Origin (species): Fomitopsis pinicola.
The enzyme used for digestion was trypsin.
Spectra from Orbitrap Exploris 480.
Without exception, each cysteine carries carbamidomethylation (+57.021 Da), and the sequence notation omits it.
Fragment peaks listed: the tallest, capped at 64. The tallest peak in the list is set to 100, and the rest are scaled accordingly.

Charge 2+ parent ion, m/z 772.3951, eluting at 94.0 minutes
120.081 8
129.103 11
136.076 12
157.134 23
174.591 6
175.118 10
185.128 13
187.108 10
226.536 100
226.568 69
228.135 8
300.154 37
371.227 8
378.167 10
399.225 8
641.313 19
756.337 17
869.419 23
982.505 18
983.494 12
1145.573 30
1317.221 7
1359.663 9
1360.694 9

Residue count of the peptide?
Residues: 13.

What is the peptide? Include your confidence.
AIDVYLLDYAMTR (0.99)

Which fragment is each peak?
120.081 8 n/a
129.103 11 n/a
136.076 12 immonium Y
157.134 23 a2
174.591 6 n/a
175.118 10 y1
185.128 13 b2
187.108 10 n/a
226.536 100 n/a
226.568 69 n/a
228.135 8 n/a
300.154 37 b3
371.227 8 a4
378.167 10 internal DVY
399.225 8 b4
641.313 19 y5
756.337 17 y6
869.419 23 y7
982.505 18 y8
983.494 12 n/a
1145.573 30 y9
1317.221 7 n/a
1359.663 9 y11
1360.694 9 n/a

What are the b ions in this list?
b2, b3 and b4.